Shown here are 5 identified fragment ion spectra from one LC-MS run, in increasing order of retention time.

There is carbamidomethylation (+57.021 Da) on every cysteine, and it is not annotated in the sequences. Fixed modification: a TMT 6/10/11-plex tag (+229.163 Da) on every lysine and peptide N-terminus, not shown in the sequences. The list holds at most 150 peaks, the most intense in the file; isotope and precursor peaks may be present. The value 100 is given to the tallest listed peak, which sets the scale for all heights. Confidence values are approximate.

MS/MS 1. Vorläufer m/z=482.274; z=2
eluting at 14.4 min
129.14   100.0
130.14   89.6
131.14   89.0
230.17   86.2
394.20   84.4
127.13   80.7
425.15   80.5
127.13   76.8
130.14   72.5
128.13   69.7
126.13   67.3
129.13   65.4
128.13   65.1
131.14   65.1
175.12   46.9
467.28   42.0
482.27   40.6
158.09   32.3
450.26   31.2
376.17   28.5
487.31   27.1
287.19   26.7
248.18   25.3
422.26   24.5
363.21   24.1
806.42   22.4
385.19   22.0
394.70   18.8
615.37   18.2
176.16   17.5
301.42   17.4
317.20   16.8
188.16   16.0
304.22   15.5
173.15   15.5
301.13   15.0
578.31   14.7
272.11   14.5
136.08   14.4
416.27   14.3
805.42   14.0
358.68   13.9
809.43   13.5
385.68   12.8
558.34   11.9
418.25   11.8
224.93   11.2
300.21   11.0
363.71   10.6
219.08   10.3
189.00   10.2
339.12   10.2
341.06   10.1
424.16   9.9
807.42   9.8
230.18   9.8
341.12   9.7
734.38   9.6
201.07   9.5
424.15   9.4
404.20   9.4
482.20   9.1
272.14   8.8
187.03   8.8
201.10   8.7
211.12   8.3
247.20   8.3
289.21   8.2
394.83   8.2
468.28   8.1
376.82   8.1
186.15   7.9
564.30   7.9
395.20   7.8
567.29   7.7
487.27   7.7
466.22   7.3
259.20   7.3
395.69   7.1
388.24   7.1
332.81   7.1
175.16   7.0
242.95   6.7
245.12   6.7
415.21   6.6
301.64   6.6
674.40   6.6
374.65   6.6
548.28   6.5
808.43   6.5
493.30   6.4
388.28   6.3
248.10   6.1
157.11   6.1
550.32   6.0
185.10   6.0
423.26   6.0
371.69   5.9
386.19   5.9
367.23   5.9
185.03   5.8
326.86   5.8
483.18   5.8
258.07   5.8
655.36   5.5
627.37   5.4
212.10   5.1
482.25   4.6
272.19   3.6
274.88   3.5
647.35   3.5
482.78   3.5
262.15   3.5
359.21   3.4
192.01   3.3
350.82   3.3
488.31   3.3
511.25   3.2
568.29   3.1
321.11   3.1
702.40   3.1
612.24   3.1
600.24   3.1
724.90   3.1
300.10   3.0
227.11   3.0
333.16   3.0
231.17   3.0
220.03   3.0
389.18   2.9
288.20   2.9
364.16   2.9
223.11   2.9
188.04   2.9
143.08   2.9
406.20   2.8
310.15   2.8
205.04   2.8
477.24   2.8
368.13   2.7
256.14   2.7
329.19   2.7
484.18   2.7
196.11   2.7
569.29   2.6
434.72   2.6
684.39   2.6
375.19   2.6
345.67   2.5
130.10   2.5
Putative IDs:
1. SVAAGSSR (prob. 99%)
Measured neutral mass: 962.533 Da
Explained peaks: y(1) +R 175.12, y(2) +S 262.15, y(4) +GS 406.20, y(5) +A 477.24, y(6) +A 548.28, y(7) +V 647.35, b(1) +S 317.20, b(2) +V 416.27, b(3) +A 487.31, b(4) +A 558.34, b(5) +G 615.37, b(6) +S 702.40, y(1)-H2O 157.11, y(1)-NH3 158.09, y(2)-NH3 245.12, y(4)-NH3 389.18, b(6)-H2O 684.39, a(1) 289.21, a(2) 388.28, a(6) 674.40, cleaved tag 230.17, reporter ion 126.13, reporter ion 127.13, reporter ion 127.13, reporter ion 128.13, reporter ion 128.13, reporter ion 129.13, reporter ion 129.14, reporter ion 130.14, reporter ion 130.14, reporter ion 131.14, reporter ion 131.14, cleaved tag iso1 231.17, b(3) iso1 488.31

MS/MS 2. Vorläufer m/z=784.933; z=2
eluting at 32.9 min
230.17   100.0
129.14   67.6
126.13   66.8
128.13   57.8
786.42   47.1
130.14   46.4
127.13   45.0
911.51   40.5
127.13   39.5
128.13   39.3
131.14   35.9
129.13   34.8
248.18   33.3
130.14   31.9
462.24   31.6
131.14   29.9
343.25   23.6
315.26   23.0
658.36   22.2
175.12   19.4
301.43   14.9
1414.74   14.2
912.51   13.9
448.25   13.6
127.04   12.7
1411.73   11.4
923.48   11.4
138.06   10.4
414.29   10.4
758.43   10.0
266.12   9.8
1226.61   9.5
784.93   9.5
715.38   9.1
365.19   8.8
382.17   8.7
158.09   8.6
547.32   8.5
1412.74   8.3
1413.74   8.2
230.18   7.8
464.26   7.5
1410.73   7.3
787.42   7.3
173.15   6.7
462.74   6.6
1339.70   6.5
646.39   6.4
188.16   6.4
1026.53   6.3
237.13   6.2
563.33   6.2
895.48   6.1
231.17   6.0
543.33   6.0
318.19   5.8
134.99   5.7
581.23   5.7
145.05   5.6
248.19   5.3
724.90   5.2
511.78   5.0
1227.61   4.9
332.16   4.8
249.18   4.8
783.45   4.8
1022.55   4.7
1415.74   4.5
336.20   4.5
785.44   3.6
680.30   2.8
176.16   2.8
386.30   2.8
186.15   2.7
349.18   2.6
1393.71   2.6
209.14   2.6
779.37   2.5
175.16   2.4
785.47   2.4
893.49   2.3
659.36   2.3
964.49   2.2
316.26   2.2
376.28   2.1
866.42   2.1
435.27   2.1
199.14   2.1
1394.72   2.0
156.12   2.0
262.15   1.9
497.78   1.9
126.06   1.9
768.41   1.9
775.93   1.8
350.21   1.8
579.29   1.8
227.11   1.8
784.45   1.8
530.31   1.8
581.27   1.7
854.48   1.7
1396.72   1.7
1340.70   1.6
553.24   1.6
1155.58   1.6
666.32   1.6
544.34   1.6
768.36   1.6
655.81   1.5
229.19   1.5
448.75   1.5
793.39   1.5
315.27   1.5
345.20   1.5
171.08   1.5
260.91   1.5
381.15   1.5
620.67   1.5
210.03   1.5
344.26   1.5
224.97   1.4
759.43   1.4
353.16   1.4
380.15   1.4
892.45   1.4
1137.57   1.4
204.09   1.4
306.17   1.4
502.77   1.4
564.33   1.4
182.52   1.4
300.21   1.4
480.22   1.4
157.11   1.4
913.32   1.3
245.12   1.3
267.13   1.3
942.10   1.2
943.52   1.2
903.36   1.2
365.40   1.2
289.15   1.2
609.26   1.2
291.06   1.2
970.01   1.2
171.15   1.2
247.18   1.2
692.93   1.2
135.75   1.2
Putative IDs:
1. LAEDGAHVVVSSR (prob. 99%)
Measured neutral mass: 1567.851 Da
Explained peaks: y(1) +R 175.12, y(2) +S 262.15, y(3) +S 349.18, y(4) +V 448.25, y(5) +V 547.32, y(6) +V 646.39, y(8) +AH 854.48, y(9) +G 911.51, y(10) +D 1026.53, y(11) +E 1155.58, y(12) +A 1226.61, b(1) +L 343.25, b(2) +A 414.29, b(3) +E 543.33, b(4) +D 658.36, b(5) +G 715.38, b(7) +AH 923.48, b(7)^2 462.24, b(8) +V 1022.55, b(8)^2 511.78, y(1)-H2O 157.11, y(1)-NH3 158.09, y(2)-NH3 245.12, y(3)-NH3 332.16, y(9)-H2O 893.49, y(11)-H2O 1137.57, b(6)-H2O 768.41, b(8)-H2O^2 502.77, a(1) 315.26, a(2) 386.30, a(7) 895.48, precursor-H2O^2 775.93, precursor^2 784.93, internal-VV-CO 171.15, internal-VV 199.14, internal-HV-CO 209.14, internal-HV 237.13, internal-GAH 266.12, internal-HVV 336.20, internal-GAHV 365.19, internal-DGAH 381.15, internal-HVVV 435.27, cleaved tag 230.17, reporter ion 126.13, reporter ion 127.13, reporter ion 127.13, reporter ion 128.13, reporter ion 128.13, reporter ion 129.13, reporter ion 129.14, reporter ion 130.14, reporter ion 130.14, reporter ion 131.14, reporter ion 131.14, cleaved tag iso1 231.17, internal-GAH iso1 267.13, a(1) iso1 316.26, b(1) iso1 344.26, b(7)^2 iso1 462.74, b(3) iso1 544.34, b(4) iso1 659.36, precursor^2 iso1 785.44, y(9) iso1 912.51, y(12) iso1 1227.61

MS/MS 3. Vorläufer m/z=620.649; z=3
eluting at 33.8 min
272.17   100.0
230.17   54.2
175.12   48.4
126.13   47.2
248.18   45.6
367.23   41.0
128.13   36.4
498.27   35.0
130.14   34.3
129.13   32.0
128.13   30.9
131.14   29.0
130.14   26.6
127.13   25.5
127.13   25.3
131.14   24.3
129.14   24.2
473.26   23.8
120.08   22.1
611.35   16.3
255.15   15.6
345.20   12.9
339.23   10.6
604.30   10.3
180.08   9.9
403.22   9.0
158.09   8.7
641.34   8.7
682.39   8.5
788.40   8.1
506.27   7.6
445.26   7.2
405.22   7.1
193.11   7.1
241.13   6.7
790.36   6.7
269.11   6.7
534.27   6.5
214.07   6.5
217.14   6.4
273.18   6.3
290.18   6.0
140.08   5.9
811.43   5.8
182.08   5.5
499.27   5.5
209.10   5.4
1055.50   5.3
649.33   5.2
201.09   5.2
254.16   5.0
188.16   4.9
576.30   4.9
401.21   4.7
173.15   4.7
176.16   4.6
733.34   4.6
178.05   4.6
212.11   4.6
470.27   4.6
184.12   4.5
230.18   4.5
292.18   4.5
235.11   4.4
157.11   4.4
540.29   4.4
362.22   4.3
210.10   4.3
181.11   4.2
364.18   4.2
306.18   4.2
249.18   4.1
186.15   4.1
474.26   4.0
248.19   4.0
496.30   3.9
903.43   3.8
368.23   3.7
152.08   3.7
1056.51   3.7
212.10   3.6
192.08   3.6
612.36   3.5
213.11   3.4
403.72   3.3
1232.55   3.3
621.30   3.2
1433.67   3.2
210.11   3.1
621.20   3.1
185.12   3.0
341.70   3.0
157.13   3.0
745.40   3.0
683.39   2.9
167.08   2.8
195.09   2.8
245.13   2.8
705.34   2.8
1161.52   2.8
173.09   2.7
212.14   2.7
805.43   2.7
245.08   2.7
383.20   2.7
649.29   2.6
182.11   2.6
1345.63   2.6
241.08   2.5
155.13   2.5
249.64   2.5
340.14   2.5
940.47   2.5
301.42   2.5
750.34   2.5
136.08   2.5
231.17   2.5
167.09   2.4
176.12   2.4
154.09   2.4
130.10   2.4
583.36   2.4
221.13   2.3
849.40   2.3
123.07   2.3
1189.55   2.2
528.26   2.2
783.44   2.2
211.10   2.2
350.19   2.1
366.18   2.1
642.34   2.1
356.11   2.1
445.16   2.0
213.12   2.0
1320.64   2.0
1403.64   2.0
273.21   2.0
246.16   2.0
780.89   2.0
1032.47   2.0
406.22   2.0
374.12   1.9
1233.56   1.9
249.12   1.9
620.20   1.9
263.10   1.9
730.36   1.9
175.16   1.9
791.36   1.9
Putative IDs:
1. HMLAEEDFTREPR (prob. 99%)
Measured neutral mass: 1858.925 Da
Explained peaks: y(1) +R 175.12, y(2) +P 272.17, y(3) +E 401.21, y(6) +FTR 805.43, y(6)^2 403.22, b(1) +H 367.23, b(1)^2 184.12, b(2) +M 498.27, b(2)^2 249.64, b(3) +L 611.35, b(3)^2 306.18, b(4) +A 682.39, b(4)^2 341.70, b(5) +E 811.43, b(5)^2 406.22, b(6) +E 940.47, b(7) +D 1055.50, b(7)^2 528.26, b(10)^2 +FTR 730.36, y(1)-H2O 157.11, y(1)-NH3 158.09, y(2)-H2O 254.16, y(2)-NH3 255.15, y(3)-H2O 383.20, y(4)-NH3 540.29, y(5)-NH3 641.34, y(6)-NH3 788.40, y(7)-NH3 903.43, y(8)-NH3 1032.47, y(9)-NH3 1161.52, y(10)-NH3 1232.55, y(11)-NH3 1345.63, a(1) 339.23, a(2) 470.27, a(3) 583.36, a(5) 783.44, internal-AE-CO 173.09, internal-AE 201.09, internal-ML-CO 217.14, internal-FT-CO 221.13, internal-DF-CO 235.11, internal-ED 245.08, internal-ML 245.13, internal-FT 249.12, internal-DF 263.10, internal-EED-H2O 356.11, internal-EED 374.12, internal-FTR 405.22, internal-AEED 445.16, internal-FTRE 534.27, imm(F) 120.08, cleaved tag 230.17, reporter ion 126.13, reporter ion 127.13, reporter ion 127.13, reporter ion 128.13, reporter ion 128.13, reporter ion 129.13, reporter ion 129.14, reporter ion 130.14, reporter ion 130.14, reporter ion 131.14, reporter ion 131.14, y(1) iso1 176.12, cleaved tag iso1 231.17, y(2) iso1 273.18, b(1) iso1 368.23, y(6)^2 iso1 403.72, b(2) iso1 499.27, b(3) iso1 612.36, y(5)-NH3 iso1 642.34, b(4) iso1 683.39, b(7) iso1 1056.51, y(10)-NH3 iso1 1233.56

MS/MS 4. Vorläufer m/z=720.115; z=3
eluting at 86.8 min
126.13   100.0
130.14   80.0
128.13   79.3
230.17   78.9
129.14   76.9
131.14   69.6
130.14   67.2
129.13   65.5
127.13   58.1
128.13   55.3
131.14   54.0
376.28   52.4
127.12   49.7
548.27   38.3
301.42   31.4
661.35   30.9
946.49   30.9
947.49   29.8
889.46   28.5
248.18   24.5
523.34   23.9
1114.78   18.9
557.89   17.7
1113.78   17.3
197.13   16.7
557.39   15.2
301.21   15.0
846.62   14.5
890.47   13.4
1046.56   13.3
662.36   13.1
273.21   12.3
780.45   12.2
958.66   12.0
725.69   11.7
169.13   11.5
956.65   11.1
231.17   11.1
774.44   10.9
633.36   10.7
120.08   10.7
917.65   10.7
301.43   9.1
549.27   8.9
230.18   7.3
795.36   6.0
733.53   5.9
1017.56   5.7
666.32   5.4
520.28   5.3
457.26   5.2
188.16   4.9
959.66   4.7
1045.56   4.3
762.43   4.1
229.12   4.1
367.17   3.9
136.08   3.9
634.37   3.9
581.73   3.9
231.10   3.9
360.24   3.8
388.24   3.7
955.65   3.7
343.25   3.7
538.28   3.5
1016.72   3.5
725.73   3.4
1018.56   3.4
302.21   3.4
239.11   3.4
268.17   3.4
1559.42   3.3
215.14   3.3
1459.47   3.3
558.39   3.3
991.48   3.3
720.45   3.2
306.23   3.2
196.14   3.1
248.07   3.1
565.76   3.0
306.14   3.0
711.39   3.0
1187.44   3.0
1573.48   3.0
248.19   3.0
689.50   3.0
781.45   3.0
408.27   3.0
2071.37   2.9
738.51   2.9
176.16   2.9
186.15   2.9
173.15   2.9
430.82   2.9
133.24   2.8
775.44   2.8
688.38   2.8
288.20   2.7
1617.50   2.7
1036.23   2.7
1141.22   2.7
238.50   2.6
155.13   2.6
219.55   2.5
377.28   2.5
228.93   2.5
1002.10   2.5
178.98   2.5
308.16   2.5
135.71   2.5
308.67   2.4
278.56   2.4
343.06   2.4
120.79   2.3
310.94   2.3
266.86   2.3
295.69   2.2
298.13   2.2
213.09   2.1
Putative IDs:
1. ASCLLDGVPVALKK (prob. 99%)
Measured neutral mass: 2157.323 Da
Explained peaks: y(1) +K 376.28, y(2) +K 733.53, y(3) +L 846.62, y(4) +A 917.65, y(5) +V 1016.72, y(6) +P 1113.78, y(6)^2 557.39, b(1) +A 301.21, b(2) +S 388.24, b(3) +C 548.27, b(4) +L 661.35, b(5) +L 774.44, b(6) +D 889.46, b(7) +G 946.49, b(8) +V 1045.56, a(1) 273.21, a(2) 360.24, a(3) 520.28, a(4) 633.36, a(8) 1017.56, internal-PVA 268.17, internal-PVALK 738.51, cleaved tag 230.17, reporter ion 126.13, reporter ion 127.12, reporter ion 127.13, reporter ion 128.13, reporter ion 128.13, reporter ion 129.13, reporter ion 129.14, reporter ion 130.14, reporter ion 130.14, reporter ion 131.14, reporter ion 131.14, cleaved tag iso1 231.17, b(1) iso1 302.21, y(1) iso1 377.28, b(3) iso1 549.27, y(6)^2 iso1 557.89, y(6)^2 iso2 558.39, b(4) iso1 662.36, b(5) iso1 775.44, b(6) iso1 890.47, b(7) iso1 947.49, a(8) iso1 1018.56, y(6) iso1 1114.78

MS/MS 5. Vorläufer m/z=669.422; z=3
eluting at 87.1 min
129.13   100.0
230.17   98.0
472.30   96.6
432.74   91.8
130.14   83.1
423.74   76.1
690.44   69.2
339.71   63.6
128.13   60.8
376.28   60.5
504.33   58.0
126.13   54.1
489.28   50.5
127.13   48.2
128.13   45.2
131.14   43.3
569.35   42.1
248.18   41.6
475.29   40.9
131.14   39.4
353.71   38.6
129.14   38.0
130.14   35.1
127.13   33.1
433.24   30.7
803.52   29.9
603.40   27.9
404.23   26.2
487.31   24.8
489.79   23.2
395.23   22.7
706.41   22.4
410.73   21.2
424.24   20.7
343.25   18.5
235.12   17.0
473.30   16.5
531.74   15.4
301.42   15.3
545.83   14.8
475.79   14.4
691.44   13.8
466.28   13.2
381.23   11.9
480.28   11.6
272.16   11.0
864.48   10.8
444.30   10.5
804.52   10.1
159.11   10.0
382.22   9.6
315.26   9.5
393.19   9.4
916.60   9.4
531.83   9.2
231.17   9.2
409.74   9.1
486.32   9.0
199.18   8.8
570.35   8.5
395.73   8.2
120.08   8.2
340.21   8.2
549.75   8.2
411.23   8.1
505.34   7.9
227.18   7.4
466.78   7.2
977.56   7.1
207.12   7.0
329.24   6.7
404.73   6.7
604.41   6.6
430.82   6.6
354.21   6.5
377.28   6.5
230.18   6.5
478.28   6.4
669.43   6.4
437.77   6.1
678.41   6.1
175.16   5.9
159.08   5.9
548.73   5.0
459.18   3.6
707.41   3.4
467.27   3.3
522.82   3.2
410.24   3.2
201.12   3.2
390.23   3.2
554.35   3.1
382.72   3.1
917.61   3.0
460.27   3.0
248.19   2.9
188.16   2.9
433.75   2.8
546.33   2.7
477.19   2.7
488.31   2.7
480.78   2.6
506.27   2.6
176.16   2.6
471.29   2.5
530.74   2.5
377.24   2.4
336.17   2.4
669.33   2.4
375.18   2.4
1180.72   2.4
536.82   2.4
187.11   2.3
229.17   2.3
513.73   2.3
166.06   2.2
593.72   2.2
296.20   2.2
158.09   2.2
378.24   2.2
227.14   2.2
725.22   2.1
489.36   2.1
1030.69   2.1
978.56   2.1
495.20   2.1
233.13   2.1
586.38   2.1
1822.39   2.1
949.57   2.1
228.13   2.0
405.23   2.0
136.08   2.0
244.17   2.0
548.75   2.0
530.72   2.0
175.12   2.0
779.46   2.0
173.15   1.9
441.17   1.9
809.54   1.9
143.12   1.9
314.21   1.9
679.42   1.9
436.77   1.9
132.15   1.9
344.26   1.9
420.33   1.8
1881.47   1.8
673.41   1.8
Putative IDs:
1. IEPHTGLLLLSVQK (prob. 99%)
Measured neutral mass: 2005.244 Da
Explained peaks: y(1) +K 376.28, y(2) +Q 504.33, y(3) +V 603.40, y(4) +S 690.44, y(5) +L 803.52, y(6) +L 916.60, b(1) +I 343.25, b(2) +E 472.30, b(3) +P 569.35, b(4) +H 706.41, b(4)^2 353.71, b(5)^2 +T 404.23, b(6) +G 864.48, b(6)^2 432.74, b(7) +L 977.56, b(7)^2 489.28, b(8)^2 +L 545.83, y(2)-H2O 486.32, y(2)-NH3 487.31, y(3)-NH3 586.38, y(4)-NH3 673.41, b(5)-H2O^2 395.23, b(6)-H2O^2 423.74, b(7)-H2O^2 480.28, b(8)-H2O^2 536.82, a(1) 315.26, a(2) 444.30, a(4) 678.41, a(7) 949.57, internal-TG 159.08, internal-SV-CO 159.11, internal-SV 187.11, internal-LL-CO 199.18, internal-LS 201.12, internal-PH-CO 207.12, internal-LL 227.18, internal-VQ 228.13, internal-PH 235.12, internal-TGL 272.16, internal-LLS-H2O 296.20, internal-LLS 314.21, internal-PHT 336.17, internal-PHTG 393.19, internal-PHTGL 506.27, cleaved tag 230.17, reporter ion 126.13, reporter ion 127.13, reporter ion 127.13, reporter ion 128.13, reporter ion 128.13, reporter ion 129.13, reporter ion 129.14, reporter ion 130.14, reporter ion 130.14, reporter ion 131.14, reporter ion 131.14, reporter ion iso1 132.15, cleaved tag iso1 231.17, b(1) iso1 344.26, b(4)^2 iso1 354.21, y(1) iso1 377.28, b(5)-H2O^2 iso1 395.73, b(5)^2 iso1 404.73, b(5)^2 iso2 405.23, b(6)-H2O^2 iso1 424.24, b(6)^2 iso1 433.24, b(6)^2 iso2 433.75, b(2) iso1 473.30, b(7)-H2O^2 iso1 480.78, y(2)-NH3 iso1 488.31, b(7)^2 iso1 489.79, y(2) iso1 505.34, b(8)^2 iso1 546.33, b(3) iso1 570.35, y(3) iso1 604.41, a(4) iso1 679.42, y(4) iso1 691.44, b(4) iso1 707.41, y(5) iso1 804.52, y(6) iso1 917.61, b(7) iso1 978.56

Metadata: The sample under study is from Mus musculus. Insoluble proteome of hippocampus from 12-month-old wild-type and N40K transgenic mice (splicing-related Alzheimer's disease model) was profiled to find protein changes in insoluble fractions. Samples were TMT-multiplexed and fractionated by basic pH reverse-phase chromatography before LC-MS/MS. Conditions of this sample: run type: fraction series; material: hippocampus; time: 12 months of age; extract: RIPA-insoluble fraction (8 M urea, 2% SDS); tmt mix: wild type and N40K transgenic; fraction: 32. Proteins were digested with trypsin. Note that the data were acquired on Q Exactive HF with HCD fragmentation.